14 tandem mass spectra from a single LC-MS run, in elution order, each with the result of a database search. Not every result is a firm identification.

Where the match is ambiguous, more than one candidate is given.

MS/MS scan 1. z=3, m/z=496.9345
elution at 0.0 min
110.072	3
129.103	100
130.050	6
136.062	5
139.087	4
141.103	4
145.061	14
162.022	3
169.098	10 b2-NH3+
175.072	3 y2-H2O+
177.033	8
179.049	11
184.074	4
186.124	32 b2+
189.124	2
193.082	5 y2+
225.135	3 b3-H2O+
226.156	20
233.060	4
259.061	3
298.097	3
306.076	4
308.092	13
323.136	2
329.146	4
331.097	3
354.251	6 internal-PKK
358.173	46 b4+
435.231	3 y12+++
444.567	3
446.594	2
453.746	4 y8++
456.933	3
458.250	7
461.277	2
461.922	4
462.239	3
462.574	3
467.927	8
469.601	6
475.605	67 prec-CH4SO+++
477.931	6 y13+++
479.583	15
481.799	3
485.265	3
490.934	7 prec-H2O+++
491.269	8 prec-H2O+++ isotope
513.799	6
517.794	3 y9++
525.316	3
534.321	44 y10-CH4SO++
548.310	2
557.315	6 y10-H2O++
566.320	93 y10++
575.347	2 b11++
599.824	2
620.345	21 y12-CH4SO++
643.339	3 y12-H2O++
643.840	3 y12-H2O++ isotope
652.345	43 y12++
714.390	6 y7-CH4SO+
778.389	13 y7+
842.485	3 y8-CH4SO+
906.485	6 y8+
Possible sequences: {"GKGDPKKPRGKM[+15.9949]SS": "90%"}
Molecular formula: C61H109N21O20S

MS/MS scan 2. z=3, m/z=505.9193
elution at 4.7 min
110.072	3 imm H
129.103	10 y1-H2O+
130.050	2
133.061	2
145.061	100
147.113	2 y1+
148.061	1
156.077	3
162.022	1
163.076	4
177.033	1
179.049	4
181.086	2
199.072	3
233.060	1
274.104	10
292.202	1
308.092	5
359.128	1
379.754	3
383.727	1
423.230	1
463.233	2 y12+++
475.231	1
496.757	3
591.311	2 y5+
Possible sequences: {"GAHDVSKTESTQQK": "60%", "anything else": "40%"}

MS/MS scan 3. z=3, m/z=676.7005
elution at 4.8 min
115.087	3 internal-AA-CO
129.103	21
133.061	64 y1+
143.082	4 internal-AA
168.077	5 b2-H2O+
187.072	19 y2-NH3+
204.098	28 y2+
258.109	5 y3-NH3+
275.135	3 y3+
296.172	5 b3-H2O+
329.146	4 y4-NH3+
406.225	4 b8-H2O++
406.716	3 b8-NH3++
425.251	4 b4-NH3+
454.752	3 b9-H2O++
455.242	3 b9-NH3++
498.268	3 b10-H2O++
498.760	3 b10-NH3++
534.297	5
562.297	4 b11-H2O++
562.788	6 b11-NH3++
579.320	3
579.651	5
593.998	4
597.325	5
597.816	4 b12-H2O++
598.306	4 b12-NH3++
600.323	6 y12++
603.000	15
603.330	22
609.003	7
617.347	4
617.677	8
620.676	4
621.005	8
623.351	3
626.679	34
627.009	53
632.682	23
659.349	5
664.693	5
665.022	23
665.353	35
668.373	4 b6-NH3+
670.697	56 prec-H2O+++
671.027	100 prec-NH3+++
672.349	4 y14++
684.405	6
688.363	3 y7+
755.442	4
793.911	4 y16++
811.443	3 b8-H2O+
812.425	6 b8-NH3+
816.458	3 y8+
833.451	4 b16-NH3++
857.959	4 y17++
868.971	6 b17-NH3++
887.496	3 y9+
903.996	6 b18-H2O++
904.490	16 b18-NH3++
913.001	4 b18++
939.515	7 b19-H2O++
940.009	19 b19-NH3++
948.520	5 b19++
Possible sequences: {"QGKKKDGSPSQAKKVDAAAN": "99%"}
Molecular formula: C84H146N28O30

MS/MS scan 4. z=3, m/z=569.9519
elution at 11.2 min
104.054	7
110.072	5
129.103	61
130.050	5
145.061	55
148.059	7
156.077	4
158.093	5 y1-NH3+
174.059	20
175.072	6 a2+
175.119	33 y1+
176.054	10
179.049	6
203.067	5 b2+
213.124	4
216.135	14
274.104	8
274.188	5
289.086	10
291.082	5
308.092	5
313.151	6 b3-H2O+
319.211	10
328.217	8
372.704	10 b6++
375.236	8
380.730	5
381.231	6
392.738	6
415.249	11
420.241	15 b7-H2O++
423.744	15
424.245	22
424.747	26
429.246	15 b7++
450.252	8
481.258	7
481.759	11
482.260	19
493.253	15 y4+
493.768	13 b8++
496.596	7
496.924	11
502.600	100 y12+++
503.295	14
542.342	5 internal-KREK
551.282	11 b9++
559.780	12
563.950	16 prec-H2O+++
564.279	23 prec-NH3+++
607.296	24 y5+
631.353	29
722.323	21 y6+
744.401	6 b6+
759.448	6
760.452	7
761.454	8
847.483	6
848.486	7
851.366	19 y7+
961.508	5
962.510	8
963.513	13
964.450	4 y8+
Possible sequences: {"SDKREKIEDNGNFR": "99%"}
Molecular formula: C70H114N24O26

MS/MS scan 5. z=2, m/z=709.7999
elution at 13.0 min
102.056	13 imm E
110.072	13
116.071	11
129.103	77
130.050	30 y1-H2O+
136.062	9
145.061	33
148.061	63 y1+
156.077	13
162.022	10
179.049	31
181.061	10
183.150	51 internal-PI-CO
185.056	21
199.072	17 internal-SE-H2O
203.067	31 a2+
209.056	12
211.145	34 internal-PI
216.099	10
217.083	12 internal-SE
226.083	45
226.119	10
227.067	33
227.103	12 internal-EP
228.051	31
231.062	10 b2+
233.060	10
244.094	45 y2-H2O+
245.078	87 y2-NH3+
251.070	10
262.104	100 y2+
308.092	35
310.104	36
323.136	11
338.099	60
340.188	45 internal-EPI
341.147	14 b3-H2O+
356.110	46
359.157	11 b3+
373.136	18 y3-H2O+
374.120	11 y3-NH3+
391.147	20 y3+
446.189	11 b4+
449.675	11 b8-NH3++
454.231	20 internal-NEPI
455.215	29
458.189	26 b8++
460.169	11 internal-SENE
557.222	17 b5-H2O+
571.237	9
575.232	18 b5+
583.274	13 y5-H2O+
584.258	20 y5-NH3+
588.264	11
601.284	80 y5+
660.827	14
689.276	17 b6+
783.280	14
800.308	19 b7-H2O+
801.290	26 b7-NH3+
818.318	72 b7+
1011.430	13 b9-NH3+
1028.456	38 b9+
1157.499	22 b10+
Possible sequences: {"DDKSENEPIENE": "99%"}
Molecular formula: C56H87N15O28

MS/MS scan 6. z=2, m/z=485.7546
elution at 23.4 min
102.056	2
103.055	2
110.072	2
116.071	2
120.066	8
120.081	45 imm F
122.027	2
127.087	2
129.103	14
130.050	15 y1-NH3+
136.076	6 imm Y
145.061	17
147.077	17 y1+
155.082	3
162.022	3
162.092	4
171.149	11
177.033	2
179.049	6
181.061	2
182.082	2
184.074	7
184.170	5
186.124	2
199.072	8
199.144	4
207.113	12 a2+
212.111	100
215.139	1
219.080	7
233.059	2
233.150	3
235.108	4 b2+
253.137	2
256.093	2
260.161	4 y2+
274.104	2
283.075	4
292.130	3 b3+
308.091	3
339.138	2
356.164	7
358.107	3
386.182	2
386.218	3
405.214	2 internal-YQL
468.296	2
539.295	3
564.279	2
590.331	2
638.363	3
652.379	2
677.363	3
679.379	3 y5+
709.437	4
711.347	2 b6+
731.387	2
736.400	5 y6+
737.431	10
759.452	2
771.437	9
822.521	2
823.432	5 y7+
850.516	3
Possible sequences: {"FSGKYQLQ": "99%"}
Molecular formula: C45H67N11O13

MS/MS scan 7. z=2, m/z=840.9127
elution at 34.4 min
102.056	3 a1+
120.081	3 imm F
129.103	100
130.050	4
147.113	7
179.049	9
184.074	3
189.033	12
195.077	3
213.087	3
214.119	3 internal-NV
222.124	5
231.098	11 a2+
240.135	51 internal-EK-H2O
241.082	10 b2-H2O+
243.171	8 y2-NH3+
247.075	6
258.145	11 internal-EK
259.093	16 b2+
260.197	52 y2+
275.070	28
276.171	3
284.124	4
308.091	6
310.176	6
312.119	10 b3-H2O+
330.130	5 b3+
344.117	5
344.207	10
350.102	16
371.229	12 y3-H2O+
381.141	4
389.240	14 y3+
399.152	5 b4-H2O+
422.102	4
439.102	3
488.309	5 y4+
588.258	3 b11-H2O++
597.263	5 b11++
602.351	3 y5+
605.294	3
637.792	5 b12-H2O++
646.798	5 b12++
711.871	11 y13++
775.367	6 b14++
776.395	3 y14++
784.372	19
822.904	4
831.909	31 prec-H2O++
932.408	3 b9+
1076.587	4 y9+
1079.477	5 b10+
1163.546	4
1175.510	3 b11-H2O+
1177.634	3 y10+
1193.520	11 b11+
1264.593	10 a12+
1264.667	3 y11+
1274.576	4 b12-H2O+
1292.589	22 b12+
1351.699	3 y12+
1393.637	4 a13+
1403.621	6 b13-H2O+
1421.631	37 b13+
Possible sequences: {"EEASSTGRNFNVEKI": "99%"}
Molecular formula: C70H113N21O27

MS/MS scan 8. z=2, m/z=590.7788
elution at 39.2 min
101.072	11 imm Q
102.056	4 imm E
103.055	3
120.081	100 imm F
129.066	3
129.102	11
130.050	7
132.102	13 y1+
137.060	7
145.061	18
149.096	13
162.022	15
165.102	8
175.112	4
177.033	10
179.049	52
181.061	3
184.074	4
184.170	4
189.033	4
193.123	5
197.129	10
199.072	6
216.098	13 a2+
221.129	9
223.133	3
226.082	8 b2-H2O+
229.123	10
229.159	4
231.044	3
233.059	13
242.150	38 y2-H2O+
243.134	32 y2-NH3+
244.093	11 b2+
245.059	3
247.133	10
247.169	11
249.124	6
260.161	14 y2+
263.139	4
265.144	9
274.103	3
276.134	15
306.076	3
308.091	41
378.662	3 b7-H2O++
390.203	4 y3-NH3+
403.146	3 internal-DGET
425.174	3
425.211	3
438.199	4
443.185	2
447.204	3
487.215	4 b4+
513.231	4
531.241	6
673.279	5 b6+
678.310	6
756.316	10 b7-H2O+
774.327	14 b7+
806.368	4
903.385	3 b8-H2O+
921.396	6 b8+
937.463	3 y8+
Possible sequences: {"NEKDGETFQL": "99%"}
Molecular formula: C50H77N13O20

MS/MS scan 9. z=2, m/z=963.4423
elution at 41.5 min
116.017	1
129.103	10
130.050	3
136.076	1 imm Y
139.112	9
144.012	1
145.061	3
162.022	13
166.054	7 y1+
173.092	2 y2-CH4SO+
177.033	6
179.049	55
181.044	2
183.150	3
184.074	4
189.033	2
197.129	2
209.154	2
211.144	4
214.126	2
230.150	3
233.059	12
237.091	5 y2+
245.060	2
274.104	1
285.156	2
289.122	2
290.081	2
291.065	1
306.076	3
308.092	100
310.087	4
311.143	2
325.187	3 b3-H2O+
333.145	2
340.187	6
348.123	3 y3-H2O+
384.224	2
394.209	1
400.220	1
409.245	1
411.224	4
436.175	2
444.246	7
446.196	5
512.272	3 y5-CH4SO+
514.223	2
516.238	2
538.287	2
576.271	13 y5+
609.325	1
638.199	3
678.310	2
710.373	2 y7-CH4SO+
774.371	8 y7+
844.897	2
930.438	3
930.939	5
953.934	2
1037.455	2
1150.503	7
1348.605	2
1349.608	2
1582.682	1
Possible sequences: {"[+42.0106]-ATKCTKCGPGYPTPLEAM[+15.9949]": "60%", "anything else": "40%"}

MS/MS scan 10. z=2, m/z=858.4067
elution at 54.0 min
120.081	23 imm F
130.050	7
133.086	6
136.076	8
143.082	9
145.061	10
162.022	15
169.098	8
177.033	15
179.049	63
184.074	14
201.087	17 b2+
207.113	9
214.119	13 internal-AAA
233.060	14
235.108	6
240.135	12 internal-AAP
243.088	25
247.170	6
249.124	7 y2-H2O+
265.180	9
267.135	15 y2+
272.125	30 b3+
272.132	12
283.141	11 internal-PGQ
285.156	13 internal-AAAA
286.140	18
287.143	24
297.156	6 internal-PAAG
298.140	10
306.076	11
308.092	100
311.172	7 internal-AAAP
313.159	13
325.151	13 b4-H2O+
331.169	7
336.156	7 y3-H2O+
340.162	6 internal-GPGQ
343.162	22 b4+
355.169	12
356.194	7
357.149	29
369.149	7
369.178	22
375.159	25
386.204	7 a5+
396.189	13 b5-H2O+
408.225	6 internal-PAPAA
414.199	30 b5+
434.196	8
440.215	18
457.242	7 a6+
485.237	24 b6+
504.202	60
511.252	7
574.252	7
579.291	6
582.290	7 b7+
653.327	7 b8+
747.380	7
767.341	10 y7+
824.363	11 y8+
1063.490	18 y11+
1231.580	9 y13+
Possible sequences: {"AEAAAAPAPAAGPGQMSFT": "99%"}
Molecular formula: C74H114N20O25S

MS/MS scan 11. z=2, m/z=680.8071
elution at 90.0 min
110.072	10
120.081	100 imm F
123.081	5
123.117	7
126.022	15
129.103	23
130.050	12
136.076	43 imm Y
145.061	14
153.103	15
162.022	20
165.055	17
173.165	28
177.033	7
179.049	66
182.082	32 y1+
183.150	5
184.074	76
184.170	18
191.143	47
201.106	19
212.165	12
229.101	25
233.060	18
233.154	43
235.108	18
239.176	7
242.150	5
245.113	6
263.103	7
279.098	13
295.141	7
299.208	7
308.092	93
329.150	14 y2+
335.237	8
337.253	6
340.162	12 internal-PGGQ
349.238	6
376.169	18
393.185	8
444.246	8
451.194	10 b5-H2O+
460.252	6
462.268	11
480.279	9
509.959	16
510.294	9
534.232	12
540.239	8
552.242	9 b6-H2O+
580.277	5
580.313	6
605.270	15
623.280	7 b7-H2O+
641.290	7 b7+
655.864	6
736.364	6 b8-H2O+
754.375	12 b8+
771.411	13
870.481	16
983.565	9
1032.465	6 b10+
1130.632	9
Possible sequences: {"EPGGQTALYDFY": "90%"}
Molecular formula: C63H85N13O21

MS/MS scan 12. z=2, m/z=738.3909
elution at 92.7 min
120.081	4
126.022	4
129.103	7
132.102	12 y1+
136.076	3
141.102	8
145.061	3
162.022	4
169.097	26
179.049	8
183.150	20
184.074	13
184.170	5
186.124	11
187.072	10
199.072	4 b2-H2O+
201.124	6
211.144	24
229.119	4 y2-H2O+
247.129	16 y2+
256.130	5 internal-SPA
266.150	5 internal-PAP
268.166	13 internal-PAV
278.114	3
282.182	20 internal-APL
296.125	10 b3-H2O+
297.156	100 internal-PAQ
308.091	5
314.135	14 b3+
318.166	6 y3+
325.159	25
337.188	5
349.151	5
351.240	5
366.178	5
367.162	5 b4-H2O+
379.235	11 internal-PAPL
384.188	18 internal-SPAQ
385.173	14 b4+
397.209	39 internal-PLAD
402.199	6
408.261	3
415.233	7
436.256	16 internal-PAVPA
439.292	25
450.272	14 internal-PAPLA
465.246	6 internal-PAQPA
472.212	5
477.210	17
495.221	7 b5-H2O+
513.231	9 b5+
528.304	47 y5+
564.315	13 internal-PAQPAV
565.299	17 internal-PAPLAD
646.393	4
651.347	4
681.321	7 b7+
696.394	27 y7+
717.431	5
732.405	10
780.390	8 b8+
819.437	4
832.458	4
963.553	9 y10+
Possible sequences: {"[+42.0106]-SSPAQPAVPAPLADL": "99%"}
Molecular formula: C66H106N16O22

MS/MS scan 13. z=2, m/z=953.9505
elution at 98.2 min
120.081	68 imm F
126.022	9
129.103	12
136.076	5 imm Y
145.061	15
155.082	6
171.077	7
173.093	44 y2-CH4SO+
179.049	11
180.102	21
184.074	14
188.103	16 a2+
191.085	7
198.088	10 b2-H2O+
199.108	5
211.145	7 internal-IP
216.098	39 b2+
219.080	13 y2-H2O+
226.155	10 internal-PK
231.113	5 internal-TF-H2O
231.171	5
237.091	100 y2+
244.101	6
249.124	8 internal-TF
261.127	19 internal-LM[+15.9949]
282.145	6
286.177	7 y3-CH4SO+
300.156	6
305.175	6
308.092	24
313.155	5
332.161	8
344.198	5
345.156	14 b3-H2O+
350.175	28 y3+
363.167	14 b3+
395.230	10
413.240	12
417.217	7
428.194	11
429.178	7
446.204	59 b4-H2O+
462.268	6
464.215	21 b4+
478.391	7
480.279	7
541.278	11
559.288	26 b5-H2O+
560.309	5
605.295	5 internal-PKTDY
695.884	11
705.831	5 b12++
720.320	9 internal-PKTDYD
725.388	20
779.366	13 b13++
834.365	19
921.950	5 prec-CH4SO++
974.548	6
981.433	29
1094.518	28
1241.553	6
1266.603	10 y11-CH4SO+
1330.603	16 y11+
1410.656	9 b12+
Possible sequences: {"NTFTIPKTDYDNFLM[+15.9949]A": "90%"}
Molecular formula: C86H127N19O28S

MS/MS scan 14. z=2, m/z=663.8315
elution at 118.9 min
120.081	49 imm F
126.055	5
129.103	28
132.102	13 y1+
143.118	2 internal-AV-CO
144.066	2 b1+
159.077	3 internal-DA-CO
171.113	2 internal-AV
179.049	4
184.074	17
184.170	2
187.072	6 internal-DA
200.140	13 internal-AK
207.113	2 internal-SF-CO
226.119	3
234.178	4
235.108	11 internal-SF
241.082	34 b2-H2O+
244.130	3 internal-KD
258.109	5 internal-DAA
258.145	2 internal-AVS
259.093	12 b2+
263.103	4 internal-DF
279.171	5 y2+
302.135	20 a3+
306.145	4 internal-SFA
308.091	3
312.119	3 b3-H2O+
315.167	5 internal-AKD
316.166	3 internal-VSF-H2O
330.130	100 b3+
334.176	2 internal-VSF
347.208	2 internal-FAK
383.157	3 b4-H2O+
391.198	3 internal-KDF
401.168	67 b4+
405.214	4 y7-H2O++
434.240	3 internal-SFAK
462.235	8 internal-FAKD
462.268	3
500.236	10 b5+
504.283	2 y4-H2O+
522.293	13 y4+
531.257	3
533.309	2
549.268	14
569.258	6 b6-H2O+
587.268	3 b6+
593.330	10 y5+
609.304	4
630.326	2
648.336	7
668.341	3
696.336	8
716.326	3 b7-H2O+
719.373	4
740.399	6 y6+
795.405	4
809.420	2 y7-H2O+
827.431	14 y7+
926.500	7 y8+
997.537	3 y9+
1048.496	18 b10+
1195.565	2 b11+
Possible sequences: {"[+42.0106]-TDAAVSFAKDFL": "99%"}
Molecular formula: C61H91N13O20

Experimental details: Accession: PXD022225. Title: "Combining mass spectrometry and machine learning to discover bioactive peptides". Species: Mus musculus. Heat-stabilized tissue extracted with 0.5% acetic acid or 6 M urea, 10 kDa MWCO filtration, C8 StageTips, no reduction/alkylation; nano-LC C18 160 min gradient on Q Exactive/QE HF, top6 HCD DDA. The sample: material: liver; strain: C57BL/KS; genotype: Lepr db/+; health: lean control; time: age 15 weeks. No protease was added before measurement. Fragmentation = HCD.